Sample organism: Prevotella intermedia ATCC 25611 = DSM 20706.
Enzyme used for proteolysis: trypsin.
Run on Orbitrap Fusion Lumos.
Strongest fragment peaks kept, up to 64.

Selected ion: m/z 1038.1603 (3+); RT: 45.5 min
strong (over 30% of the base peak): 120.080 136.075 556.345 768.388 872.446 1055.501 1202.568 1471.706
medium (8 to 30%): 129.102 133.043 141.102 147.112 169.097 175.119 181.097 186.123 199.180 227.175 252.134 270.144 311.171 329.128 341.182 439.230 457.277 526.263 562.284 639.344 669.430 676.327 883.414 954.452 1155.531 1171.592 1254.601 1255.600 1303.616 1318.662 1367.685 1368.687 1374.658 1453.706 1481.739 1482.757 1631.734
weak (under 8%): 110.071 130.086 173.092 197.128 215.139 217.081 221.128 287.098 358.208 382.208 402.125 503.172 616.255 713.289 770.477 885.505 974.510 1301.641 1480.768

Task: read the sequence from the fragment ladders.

Precursor m/z 1038.1603 at 3+ works out to 3111.459 Da neutral mass.

The y-ion series, read from the C-terminus, with a start of 19.018 (water plus a proton):
y1 175.119: +156.101 = R
y3 439.230: +264.111 = a gap that may be T + Y (this step gives no order)
y4 526.263: +87.033 = S
y5 639.344: +113.081 = L/I
y6 768.388: +129.044 = E
y7 883.414: +115.026 = D
y8 954.452: +71.038 = A
y9 1055.501: +101.049 = T
y10 1202.568: +147.067 = F
y11 1303.616: +101.048 = T
y12 1374.658: +71.042 = A
y13 1471.706: +97.048 = P
y14 1631.734: +160.028 = C(+57.02)
Last y ion to MH+: 1480.73 = unidentified residues

b ladder as read from the N-terminus, with a proton (1.007) as the base:
b2 173.092: +172.085 = a gap that may be A + T (this step gives no order)
b3 358.208: +185.116 = K(+57.02)
b4 457.277: +99.069 = V
b5 556.345: +99.068 = V
b6 669.430: +113.085 = L/I
b7 770.477: +101.047 = T
b8 885.505: +115.028 = D
b 1171.592: +286.087 = unidentified residues
b 1318.662: +147.070 = F
b 1481.739: +163.077 = Y

From these steps alone: (172.085 Da)K[+57.0215]VVLTD(286.087 Da)FYC[+57.0215]PATFTADELS(264.111 Da)R. Mass does not tell L from I, so L stands for either.

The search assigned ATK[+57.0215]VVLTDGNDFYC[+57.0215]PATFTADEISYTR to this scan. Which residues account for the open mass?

172.085: AT, 172.085 by calculation
286.087: GND, 286.091 by calculation
264.111: YT, 264.111 by calculation
The peptide's calculated mass is 3111.450 Da.

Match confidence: 85%
Fragment annotation: y13 (1471.706) | y9 (1055.501) | imm. Y (136.075) | y6 (768.388) | y10 (1202.568) | imm. F (120.080) | b5 (556.345) | b4 (457.277) | y7 (883.414) | y8 (954.452) | y11 (1303.616) | b6 (669.430) | y14 (1631.734) | y4 (526.263) | int(PAT) (270.144) | int(PA) (169.097) | y12 (1374.658) | b11 (1171.592) | y1 (175.119) | int(PA-CO) (141.102) | y5 (639.344) | imm. C(cam) (133.043) | int(PAT-H2O) (252.134) | y13-H2O (1453.706) | int(C[+57.0215]PA) (329.128) | b12 (1318.662) | y5-H2O^2 (311.171) | b13 (1481.739) | b3-NH3 (341.182) | y3 (439.230) | b3 (358.208) | int(DGND) (402.125) | int(TD) (217.081) | int(LT) (215.139) | b2 (173.092) | b7 (770.477) | b8 (885.505) | int(LT-H2O) (197.128) | b12-NH3 (1301.641) | int(DGN) (287.098)